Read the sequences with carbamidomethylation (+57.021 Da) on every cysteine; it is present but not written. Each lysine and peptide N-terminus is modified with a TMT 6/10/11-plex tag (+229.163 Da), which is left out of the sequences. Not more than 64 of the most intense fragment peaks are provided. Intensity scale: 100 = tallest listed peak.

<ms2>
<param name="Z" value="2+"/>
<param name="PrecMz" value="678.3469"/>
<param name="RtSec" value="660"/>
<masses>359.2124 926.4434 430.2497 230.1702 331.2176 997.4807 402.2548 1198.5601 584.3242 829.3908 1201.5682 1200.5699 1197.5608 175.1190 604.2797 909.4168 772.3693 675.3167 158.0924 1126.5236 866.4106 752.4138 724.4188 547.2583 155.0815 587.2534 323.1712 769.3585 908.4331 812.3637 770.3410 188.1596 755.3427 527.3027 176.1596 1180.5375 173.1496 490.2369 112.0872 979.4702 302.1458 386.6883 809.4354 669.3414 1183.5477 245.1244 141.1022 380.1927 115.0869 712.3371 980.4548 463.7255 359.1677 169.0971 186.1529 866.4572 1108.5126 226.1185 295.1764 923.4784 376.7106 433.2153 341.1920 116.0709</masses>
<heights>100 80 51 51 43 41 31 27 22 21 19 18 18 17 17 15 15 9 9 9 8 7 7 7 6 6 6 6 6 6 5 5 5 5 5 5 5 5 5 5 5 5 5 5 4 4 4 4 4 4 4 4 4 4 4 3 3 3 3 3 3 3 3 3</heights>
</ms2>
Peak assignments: {"imm(R-NH3)": 112.0872, "int AP-CO": 141.1022, "int PG": 155.0815, "y1-NH3": 158.0924, "int AP": 169.0971, "y1": 175.1190, "int APG": 226.1185, "tag ion": 230.1702, "y2-NH3": 245.1244, "y3-NH3": 302.1458, "int APGP": 323.1712, "a1": 331.2176, "y4-NH3": 359.1677, "b1": 359.2124, "int PGPAG": 380.1927, "y10++": 386.6883, "a2": 402.2548, "b2": 430.2497, "y5": 433.2153, "y12++": 463.7255, "y6": 490.2369, "b3": 527.3027, "y7": 547.2583, "b4": 584.3242, "y8-NH3": 587.2534, "y8": 604.2797, "precursor-H2O++": 669.3414, "y9": 675.3167, "a6": 724.4188, "b6": 752.4138, "y10-NH3": 755.3427, "y10": 772.3693, "b7": 809.4354, "y11-NH3": 812.3637, "y11": 829.3908, "b8": 866.4572, "y12-H2O": 908.4331, "y12-NH3": 909.4168, "b9": 923.4784, "y12": 926.4434, "y13-H2O": 979.4702, "y13-NH3": 980.4548, "y13": 997.4807}
Candidate sequences: {"EAPGPAGGGGGGSR": "near certain"}
Modified residues: only the fixed ones
Elemental formula: C52[13C]4H91N18[15N]O20
Calculated monoisotopic mass: 1354.6792 Da
Explained intensity: 80%
Source protein: Telomerase RNA component interacting RNase (TRIR, Q9BQ61)
Organism: Homo sapiens
Precursor neutral mass: 1354.679 Da

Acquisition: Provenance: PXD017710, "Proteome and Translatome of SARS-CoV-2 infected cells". Organism of origin: Homo sapiens. Recorded for this sample: run type: fraction series; material: cells; fraction: 1. The digest was prepared with trypsin. The fragmentation method was HCD, and the measurements were made on Q Exactive HF.